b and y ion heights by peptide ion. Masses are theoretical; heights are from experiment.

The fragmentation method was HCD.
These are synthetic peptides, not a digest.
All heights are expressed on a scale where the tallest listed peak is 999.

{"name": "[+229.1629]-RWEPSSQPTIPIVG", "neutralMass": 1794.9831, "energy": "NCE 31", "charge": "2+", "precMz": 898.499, "ms2": [
  {"x": 175.108, "abundance": 80, "annotation": "y2"},
  {"x": 288.192, "abundance": 20, "annotation": "y3"},
  {"x": 385.245, "abundance": 549, "annotation": "y4"},
  {"x": 498.329, "abundance": 40, "annotation": "y5"},
  {"x": 550.788, "abundance": 200, "annotation": "b7^2"},
  {"x": 599.314, "abundance": 80, "annotation": "b8^2"},
  {"x": 649.838, "abundance": 989, "annotation": "b9^2"},
  {"x": 696.429, "abundance": 30, "annotation": "y7"},
  {"x": 701.393, "abundance": 160, "annotation": "b3"},
  {"x": 706.380, "abundance": 999, "annotation": "b10^2"},
  {"x": 754.907, "abundance": 270, "annotation": "b11^2"},
  {"x": 811.449, "abundance": 420, "annotation": "b12^2"},
  {"x": 860.983, "abundance": 170, "annotation": "b13^2"},
  {"x": 972.510, "abundance": 30, "annotation": "b6"},
  {"x": 1095.604, "abundance": 10, "annotation": "y11"},
  {"x": 1100.569, "abundance": 190, "annotation": "b7"},
  {"x": 1298.669, "abundance": 110, "annotation": "b9"},
  {"x": 1411.753, "abundance": 390, "annotation": "b10"},
  {"x": 1621.890, "abundance": 10, "annotation": "b12"}
]}

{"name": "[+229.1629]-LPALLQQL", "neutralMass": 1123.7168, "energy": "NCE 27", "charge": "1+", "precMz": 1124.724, "ms2": [
  {"x": 260.160, "abundance": 40, "annotation": "y2"},
  {"x": 343.254, "abundance": 649, "annotation": "b1"},
  {"x": 388.219, "abundance": 70, "annotation": "y3"},
  {"x": 440.307, "abundance": 40, "annotation": "b2"},
  {"x": 501.303, "abundance": 30, "annotation": "y4"},
  {"x": 511.344, "abundance": 280, "annotation": "b3"},
  {"x": 614.387, "abundance": 20, "annotation": "y5"},
  {"x": 624.428, "abundance": 629, "annotation": "b4"},
  {"x": 737.512, "abundance": 749, "annotation": "b5"},
  {"x": 782.477, "abundance": 999, "annotation": "y7"},
  {"x": 865.571, "abundance": 579, "annotation": "b6"},
  {"x": 993.629, "abundance": 420, "annotation": "b7"}
]}

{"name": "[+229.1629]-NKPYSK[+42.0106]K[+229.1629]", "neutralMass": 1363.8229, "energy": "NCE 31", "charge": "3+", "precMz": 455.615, "ms2": [
  {"x": 236.658, "abundance": 20, "annotation": "b2^2"},
  {"x": 273.694, "abundance": 70, "annotation": "y2^2"},
  {"x": 285.184, "abundance": 130, "annotation": "b3^2"},
  {"x": 317.210, "abundance": 110, "annotation": "y3^2"},
  {"x": 376.276, "abundance": 380, "annotation": "y1"},
  {"x": 398.742, "abundance": 80, "annotation": "y4^2"},
  {"x": 410.232, "abundance": 10, "annotation": "b5^2"},
  {"x": 447.268, "abundance": 729, "annotation": "y5^2"},
  {"x": 472.308, "abundance": 999, "annotation": "b2"},
  {"x": 495.285, "abundance": 20, "annotation": "b6^2"},
  {"x": 546.381, "abundance": 200, "annotation": "y2"},
  {"x": 633.413, "abundance": 589, "annotation": "y3"},
  {"x": 732.424, "abundance": 30, "annotation": "b4"},
  {"x": 796.477, "abundance": 180, "annotation": "y4"},
  {"x": 893.529, "abundance": 90, "annotation": "y5"}
]}

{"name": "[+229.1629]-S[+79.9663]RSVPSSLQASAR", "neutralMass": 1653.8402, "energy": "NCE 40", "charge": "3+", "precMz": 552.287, "ms2": [
  {"x": 175.119, "abundance": 879, "annotation": "y1"},
  {"x": 246.156, "abundance": 100, "annotation": "y2"},
  {"x": 277.138, "abundance": 90, "annotation": "b2^2"},
  {"x": 320.654, "abundance": 200, "annotation": "b3^2"},
  {"x": 333.188, "abundance": 180, "annotation": "y3"},
  {"x": 370.189, "abundance": 80, "annotation": "b4^2"},
  {"x": 397.169, "abundance": 40, "annotation": "b1"},
  {"x": 404.225, "abundance": 679, "annotation": "y4"},
  {"x": 458.746, "abundance": 170, "annotation": "y9^2"},
  {"x": 505.747, "abundance": 60, "annotation": "b7^2"},
  {"x": 532.284, "abundance": 669, "annotation": "y5"},
  {"x": 626.318, "abundance": 80, "annotation": "b9^2"},
  {"x": 629.847, "abundance": 40, "annotation": "y12^2"},
  {"x": 645.368, "abundance": 270, "annotation": "y6"},
  {"x": 732.400, "abundance": 400, "annotation": "y7"},
  {"x": 739.370, "abundance": 70, "annotation": "b4"},
  {"x": 819.432, "abundance": 460, "annotation": "y8"},
  {"x": 916.485, "abundance": 999, "annotation": "y9"},
  {"x": 1015.553, "abundance": 110, "annotation": "y10"},
  {"x": 1102.585, "abundance": 80, "annotation": "y11"}
]}

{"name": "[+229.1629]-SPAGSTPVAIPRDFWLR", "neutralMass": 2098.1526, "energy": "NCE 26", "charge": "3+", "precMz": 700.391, "ms2": [
  {"x": 288.203, "abundance": 40, "annotation": "y2"},
  {"x": 317.202, "abundance": 519, "annotation": "b1"},
  {"x": 474.282, "abundance": 20, "annotation": "y3"},
  {"x": 485.292, "abundance": 50, "annotation": "b3"},
  {"x": 495.269, "abundance": 80, "annotation": "y7^2"},
  {"x": 542.314, "abundance": 60, "annotation": "b4"},
  {"x": 551.811, "abundance": 30, "annotation": "y8^2"},
  {"x": 587.330, "abundance": 30, "annotation": "y9^2"},
  {"x": 621.351, "abundance": 410, "annotation": "y4"},
  {"x": 629.346, "abundance": 120, "annotation": "b5"},
  {"x": 682.398, "abundance": 50, "annotation": "b12^2"},
  {"x": 685.391, "abundance": 140, "annotation": "y11^2"},
  {"x": 730.393, "abundance": 380, "annotation": "b6"},
  {"x": 735.914, "abundance": 30, "annotation": "y12^2"},
  {"x": 736.378, "abundance": 80, "annotation": "y5"},
  {"x": 739.912, "abundance": 509, "annotation": "b13^2"},
  {"x": 779.430, "abundance": 30, "annotation": "y13^2"},
  {"x": 807.941, "abundance": 100, "annotation": "y14^2"},
  {"x": 813.446, "abundance": 60, "annotation": "b14^2"},
  {"x": 843.460, "abundance": 60, "annotation": "y15^2"},
  {"x": 891.986, "abundance": 999, "annotation": "y16^2"},
  {"x": 892.479, "abundance": 959, "annotation": "y6"},
  {"x": 906.486, "abundance": 190, "annotation": "b15^2"},
  {"x": 926.514, "abundance": 90, "annotation": "b8"},
  {"x": 963.028, "abundance": 330, "annotation": "b16^2"},
  {"x": 989.532, "abundance": 60, "annotation": "y7"},
  {"x": 997.552, "abundance": 170, "annotation": "b9"},
  {"x": 1102.616, "abundance": 10, "annotation": "y8"},
  {"x": 1110.636, "abundance": 80, "annotation": "b10"},
  {"x": 1173.653, "abundance": 20, "annotation": "y9"},
  {"x": 1369.774, "abundance": 30, "annotation": "y11"}
]}

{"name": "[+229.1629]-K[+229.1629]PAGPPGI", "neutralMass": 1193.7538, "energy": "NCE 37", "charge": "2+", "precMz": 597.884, "ms2": [
  {"x": 286.176, "abundance": 170, "annotation": "y3"},
  {"x": 383.229, "abundance": 470, "annotation": "y4"},
  {"x": 406.773, "abundance": 999, "annotation": "b4^2"},
  {"x": 440.250, "abundance": 100, "annotation": "y5"},
  {"x": 455.300, "abundance": 400, "annotation": "b5^2"},
  {"x": 503.826, "abundance": 10, "annotation": "b6^2"},
  {"x": 532.337, "abundance": 260, "annotation": "b7^2"},
  {"x": 587.428, "abundance": 470, "annotation": "b1"},
  {"x": 608.340, "abundance": 290, "annotation": "y7"},
  {"x": 684.481, "abundance": 10, "annotation": "b2"},
  {"x": 755.518, "abundance": 90, "annotation": "b3"},
  {"x": 812.539, "abundance": 220, "annotation": "b4"}
]}

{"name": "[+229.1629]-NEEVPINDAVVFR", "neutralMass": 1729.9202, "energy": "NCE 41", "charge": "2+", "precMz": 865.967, "ms2": [
  {"x": 175.119, "abundance": 529, "annotation": "y1"},
  {"x": 322.187, "abundance": 150, "annotation": "y2"},
  {"x": 344.213, "abundance": 360, "annotation": "b1"},
  {"x": 421.256, "abundance": 100, "annotation": "y3"},
  {"x": 473.256, "abundance": 470, "annotation": "b2"},
  {"x": 520.324, "abundance": 50, "annotation": "y4"},
  {"x": 591.361, "abundance": 729, "annotation": "y5"},
  {"x": 602.298, "abundance": 999, "annotation": "b3"},
  {"x": 701.367, "abundance": 639, "annotation": "b4"},
  {"x": 706.388, "abundance": 40, "annotation": "y6"},
  {"x": 798.419, "abundance": 40, "annotation": "b5"},
  {"x": 820.431, "abundance": 40, "annotation": "y7"},
  {"x": 911.504, "abundance": 60, "annotation": "b6"},
  {"x": 933.515, "abundance": 20, "annotation": "y8"},
  {"x": 1030.568, "abundance": 200, "annotation": "y9"},
  {"x": 1129.636, "abundance": 60, "annotation": "y10"},
  {"x": 1140.573, "abundance": 50, "annotation": "b8"},
  {"x": 1211.611, "abundance": 20, "annotation": "b9"},
  {"x": 1258.679, "abundance": 30, "annotation": "y11"},
  {"x": 1387.722, "abundance": 10, "annotation": "y12"},
  {"x": 1556.816, "abundance": 10, "annotation": "b12"}
]}

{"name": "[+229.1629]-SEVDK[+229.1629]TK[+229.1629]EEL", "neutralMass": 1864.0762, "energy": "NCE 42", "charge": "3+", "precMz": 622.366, "ms2": [
  {"x": 132.102, "abundance": 30, "annotation": "y1"},
  {"x": 317.202, "abundance": 270, "annotation": "b1"},
  {"x": 446.245, "abundance": 599, "annotation": "b2"},
  {"x": 509.303, "abundance": 120, "annotation": "b5^2"},
  {"x": 545.313, "abundance": 210, "annotation": "b3"},
  {"x": 559.827, "abundance": 120, "annotation": "b6^2"},
  {"x": 603.379, "abundance": 789, "annotation": "y6^2"},
  {"x": 660.340, "abundance": 999, "annotation": "b4"},
  {"x": 660.892, "abundance": 210, "annotation": "y7^2"},
  {"x": 710.427, "abundance": 240, "annotation": "y8^2"},
  {"x": 747.445, "abundance": 210, "annotation": "y4"},
  {"x": 774.948, "abundance": 240, "annotation": "y9^2"},
  {"x": 848.493, "abundance": 170, "annotation": "y5"}
]}

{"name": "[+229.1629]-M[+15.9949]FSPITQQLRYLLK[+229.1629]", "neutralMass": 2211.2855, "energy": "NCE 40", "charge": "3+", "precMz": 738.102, "ms2": [
  {"x": 376.276, "abundance": 929, "annotation": "y1"},
  {"x": 377.206, "abundance": 210, "annotation": "b1"},
  {"x": 489.360, "abundance": 679, "annotation": "y2"},
  {"x": 517.850, "abundance": 50, "annotation": "y6^2"},
  {"x": 524.274, "abundance": 90, "annotation": "b2"},
  {"x": 581.879, "abundance": 40, "annotation": "y7^2"},
  {"x": 602.444, "abundance": 470, "annotation": "y3"},
  {"x": 611.306, "abundance": 160, "annotation": "b3"},
  {"x": 645.908, "abundance": 230, "annotation": "y8^2"},
  {"x": 696.432, "abundance": 150, "annotation": "y9^2"},
  {"x": 752.974, "abundance": 70, "annotation": "y10^2"},
  {"x": 765.507, "abundance": 669, "annotation": "y4"},
  {"x": 801.501, "abundance": 999, "annotation": "y11^2"},
  {"x": 821.443, "abundance": 130, "annotation": "b5"},
  {"x": 845.017, "abundance": 340, "annotation": "y12^2"},
  {"x": 918.551, "abundance": 649, "annotation": "y13^2"},
  {"x": 921.608, "abundance": 40, "annotation": "y5"},
  {"x": 922.491, "abundance": 50, "annotation": "b6"},
  {"x": 1034.692, "abundance": 50, "annotation": "y6"},
  {"x": 1162.751, "abundance": 70, "annotation": "y7"},
  {"x": 1290.810, "abundance": 90, "annotation": "y8"},
  {"x": 1391.857, "abundance": 130, "annotation": "y9"},
  {"x": 1601.994, "abundance": 120, "annotation": "y11"},
  {"x": 1836.094, "abundance": 150, "annotation": "y13"},
  {"x": 1837.024, "abundance": 140, "annotation": "b13"}
]}

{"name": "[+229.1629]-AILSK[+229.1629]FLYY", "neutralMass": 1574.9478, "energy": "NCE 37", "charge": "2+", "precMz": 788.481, "ms2": [
  {"x": 182.081, "abundance": 10, "annotation": "y1"},
  {"x": 301.207, "abundance": 539, "annotation": "b1"},
  {"x": 345.145, "abundance": 50, "annotation": "y2"},
  {"x": 414.291, "abundance": 500, "annotation": "b2"},
  {"x": 486.336, "abundance": 400, "annotation": "b5^2"},
  {"x": 527.375, "abundance": 340, "annotation": "b3"},
  {"x": 559.871, "abundance": 899, "annotation": "b6^2"},
  {"x": 614.407, "abundance": 190, "annotation": "b4"},
  {"x": 616.413, "abundance": 999, "annotation": "b7^2"},
  {"x": 697.944, "abundance": 490, "annotation": "b8^2"},
  {"x": 971.665, "abundance": 30, "annotation": "b5"},
  {"x": 1049.587, "abundance": 280, "annotation": "y6"},
  {"x": 1118.734, "abundance": 50, "annotation": "b6"},
  {"x": 1162.671, "abundance": 280, "annotation": "y7"},
  {"x": 1231.818, "abundance": 20, "annotation": "b7"},
  {"x": 1275.755, "abundance": 180, "annotation": "y8"}
]}

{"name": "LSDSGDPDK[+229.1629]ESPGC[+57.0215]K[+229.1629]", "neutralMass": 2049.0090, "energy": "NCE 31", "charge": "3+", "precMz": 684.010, "ms2": [
  {"x": 201.123, "abundance": 90, "annotation": "b2"},
  {"x": 268.657, "abundance": 10, "annotation": "y2^2"},
  {"x": 297.168, "abundance": 10, "annotation": "y3^2"},
  {"x": 316.150, "abundance": 60, "annotation": "b3"},
  {"x": 345.694, "abundance": 380, "annotation": "y4^2"},
  {"x": 376.276, "abundance": 80, "annotation": "y1"},
  {"x": 389.210, "abundance": 70, "annotation": "y5^2"},
  {"x": 403.182, "abundance": 40, "annotation": "b4"},
  {"x": 460.204, "abundance": 20, "annotation": "b5"},
  {"x": 536.306, "abundance": 80, "annotation": "y2"},
  {"x": 572.788, "abundance": 30, "annotation": "b9^2"},
  {"x": 575.231, "abundance": 140, "annotation": "b6"},
  {"x": 593.328, "abundance": 170, "annotation": "y3"},
  {"x": 632.360, "abundance": 180, "annotation": "y7^2"},
  {"x": 637.309, "abundance": 60, "annotation": "b10^2"},
  {"x": 680.825, "abundance": 90, "annotation": "b11^2"},
  {"x": 689.874, "abundance": 30, "annotation": "y8^2"},
  {"x": 690.381, "abundance": 739, "annotation": "y4"},
  {"x": 738.400, "abundance": 999, "annotation": "y9^2"},
  {"x": 777.413, "abundance": 200, "annotation": "y5"},
  {"x": 795.914, "abundance": 110, "annotation": "y10^2"},
  {"x": 824.424, "abundance": 190, "annotation": "y11^2"},
  {"x": 867.940, "abundance": 190, "annotation": "y12^2"},
  {"x": 906.455, "abundance": 50, "annotation": "y6"},
  {"x": 925.454, "abundance": 270, "annotation": "y13^2"},
  {"x": 968.970, "abundance": 180, "annotation": "y14^2"},
  {"x": 1144.568, "abundance": 10, "annotation": "b9"},
  {"x": 1273.611, "abundance": 50, "annotation": "b10"},
  {"x": 1360.643, "abundance": 70, "annotation": "b11"}
]}

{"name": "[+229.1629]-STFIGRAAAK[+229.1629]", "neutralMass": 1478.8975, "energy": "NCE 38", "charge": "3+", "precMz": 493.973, "ms2": [
  {"x": 317.202, "abundance": 120, "annotation": "b1"},
  {"x": 376.276, "abundance": 999, "annotation": "y1"},
  {"x": 401.758, "abundance": 50, "annotation": "y6^2"},
  {"x": 418.250, "abundance": 130, "annotation": "b2"},
  {"x": 446.266, "abundance": 200, "annotation": "b6^2"},
  {"x": 447.313, "abundance": 430, "annotation": "y2"},
  {"x": 518.350, "abundance": 310, "annotation": "y3"},
  {"x": 565.318, "abundance": 430, "annotation": "b3"},
  {"x": 582.359, "abundance": 130, "annotation": "y9^2"},
  {"x": 589.387, "abundance": 350, "annotation": "y4"},
  {"x": 678.402, "abundance": 250, "annotation": "b4"},
  {"x": 735.424, "abundance": 120, "annotation": "b5"}
]}

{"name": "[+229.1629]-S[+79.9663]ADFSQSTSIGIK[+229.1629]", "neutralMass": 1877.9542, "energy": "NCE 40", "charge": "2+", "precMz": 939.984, "ms2": [
  {"x": 376.276, "abundance": 999, "annotation": "y1"},
  {"x": 397.169, "abundance": 150, "annotation": "b1"},
  {"x": 489.360, "abundance": 190, "annotation": "y2"},
  {"x": 546.381, "abundance": 629, "annotation": "y3"},
  {"x": 583.233, "abundance": 140, "annotation": "b3"},
  {"x": 659.465, "abundance": 160, "annotation": "y4"},
  {"x": 730.301, "abundance": 40, "annotation": "b4"},
  {"x": 746.497, "abundance": 160, "annotation": "y5"},
  {"x": 1062.636, "abundance": 30, "annotation": "y8"},
  {"x": 1149.668, "abundance": 50, "annotation": "y9"},
  {"x": 1296.736, "abundance": 40, "annotation": "y10"}
]}